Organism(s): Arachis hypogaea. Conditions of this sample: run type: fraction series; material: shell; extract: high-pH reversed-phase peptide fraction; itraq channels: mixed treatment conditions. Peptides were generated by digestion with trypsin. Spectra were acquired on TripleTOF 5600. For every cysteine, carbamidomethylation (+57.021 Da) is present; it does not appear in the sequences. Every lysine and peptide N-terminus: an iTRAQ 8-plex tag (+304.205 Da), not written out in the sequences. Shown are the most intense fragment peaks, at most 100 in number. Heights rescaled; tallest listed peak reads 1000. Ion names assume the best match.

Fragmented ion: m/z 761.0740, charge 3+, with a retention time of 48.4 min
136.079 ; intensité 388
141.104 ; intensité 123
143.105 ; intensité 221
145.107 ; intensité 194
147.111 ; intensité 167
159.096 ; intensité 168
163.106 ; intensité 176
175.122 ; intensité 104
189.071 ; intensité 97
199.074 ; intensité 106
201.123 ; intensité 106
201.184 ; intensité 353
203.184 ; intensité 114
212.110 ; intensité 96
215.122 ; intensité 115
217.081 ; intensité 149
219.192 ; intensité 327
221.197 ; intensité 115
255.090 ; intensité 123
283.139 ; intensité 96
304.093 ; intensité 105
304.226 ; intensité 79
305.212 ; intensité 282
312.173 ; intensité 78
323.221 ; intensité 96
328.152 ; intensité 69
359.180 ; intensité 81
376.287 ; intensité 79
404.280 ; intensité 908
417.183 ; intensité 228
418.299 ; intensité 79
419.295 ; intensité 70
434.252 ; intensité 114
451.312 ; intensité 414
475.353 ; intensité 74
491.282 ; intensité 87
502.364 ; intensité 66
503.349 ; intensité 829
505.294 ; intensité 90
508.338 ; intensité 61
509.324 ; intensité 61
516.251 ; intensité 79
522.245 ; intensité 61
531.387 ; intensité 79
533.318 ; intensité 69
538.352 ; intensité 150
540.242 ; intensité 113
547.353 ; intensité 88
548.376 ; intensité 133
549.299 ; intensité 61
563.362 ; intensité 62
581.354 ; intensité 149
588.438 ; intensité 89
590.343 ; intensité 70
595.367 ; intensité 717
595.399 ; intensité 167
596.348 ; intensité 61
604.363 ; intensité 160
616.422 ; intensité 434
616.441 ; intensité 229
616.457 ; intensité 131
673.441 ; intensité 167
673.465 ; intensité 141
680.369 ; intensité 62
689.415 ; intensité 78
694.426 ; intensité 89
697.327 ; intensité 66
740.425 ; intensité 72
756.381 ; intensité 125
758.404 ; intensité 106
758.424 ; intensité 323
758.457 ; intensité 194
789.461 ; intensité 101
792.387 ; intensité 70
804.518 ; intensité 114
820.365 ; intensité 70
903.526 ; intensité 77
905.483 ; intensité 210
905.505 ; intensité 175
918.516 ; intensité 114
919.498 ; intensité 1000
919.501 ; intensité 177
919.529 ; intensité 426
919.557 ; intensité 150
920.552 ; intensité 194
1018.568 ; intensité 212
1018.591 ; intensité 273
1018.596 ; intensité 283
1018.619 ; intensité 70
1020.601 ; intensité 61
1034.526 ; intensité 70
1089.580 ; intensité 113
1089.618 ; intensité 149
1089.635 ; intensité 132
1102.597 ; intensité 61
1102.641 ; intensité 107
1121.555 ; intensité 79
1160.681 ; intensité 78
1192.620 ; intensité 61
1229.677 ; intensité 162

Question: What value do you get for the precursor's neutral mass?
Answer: Mass (neutral) 2280.200 Da, computed as (m/z − 1.00728) × 3.

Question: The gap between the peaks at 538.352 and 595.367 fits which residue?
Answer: A difference of 57.015 is observed; it matches glycine (G), residue mass 57.021.

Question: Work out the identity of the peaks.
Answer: y1 +K 451.312 | y2 +S 538.352 | y3 +G 595.367 | y4 +Y 758.424 | y5 +F 905.505 | y6 +E 1034.526 | y8 +AS 1192.620 | b1 +V 404.280 | b2 +V 503.349 | b3 +I 616.441 | b4 +G 673.465 | b6 +MD 919.529 | b7 +V 1018.591 | b8 +A 1089.635 | b9 +A 1160.681 | y4-H2O 740.425 | b10-H2O 1229.677 | a1 376.287 | a2 475.353 | a3 588.438 | internal IGMD 417.183 | Y immonium 136.079 | tag ion 305.212

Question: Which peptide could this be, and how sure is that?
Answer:
1. VVIGMDVAASEFYGSK (99%)

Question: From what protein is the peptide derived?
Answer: phosphopyruvate hydratase (Ahy_B05g074162, A0A444YY24), residues 245 to 260 (other genes whose proteins hold it: 1).

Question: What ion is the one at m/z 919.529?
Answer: For m/z 919.529, the assignment is b6: the first 6 residues (VVIGMD), charge 1+.

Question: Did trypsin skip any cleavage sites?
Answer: No site was missed.

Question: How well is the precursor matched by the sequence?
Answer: We calculate m/z 761.0835, so the error is -12.4 ppm.